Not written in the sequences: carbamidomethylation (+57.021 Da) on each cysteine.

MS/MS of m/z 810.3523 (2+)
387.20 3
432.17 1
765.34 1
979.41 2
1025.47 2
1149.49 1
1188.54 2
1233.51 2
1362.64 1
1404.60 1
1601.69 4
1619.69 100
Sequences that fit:
* TNTDYWSHLDPDR (prob. 0.90)
Mods: none
Formula: C70H98N20O25
Mass error: -6.9 ppm
Share of listed intensity explained: 92%
Bond coverage: 4 of 12
From protein: Polycystin cation channel PKD1/PKD2 domain-containing protein (PDIGIT_LOCUS4384, A0A9W4XNA8)
Organism: Periconia digitata
Neutral mass: 1618.690 Da
Annotated peaks: 387.20 is y3; 1025.47 is y8; 1188.54 is y9; 1404.60 is y11; 432.17 is b4; 1233.51 is b10; 1619.69 is parent

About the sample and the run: The material is from Periconia digitata. Experimental condition: strain: Y3 (CNCM I-4278); material: mycelium. Proteins were cut into peptides with trypsin. Data acquired on timsTOF Pro.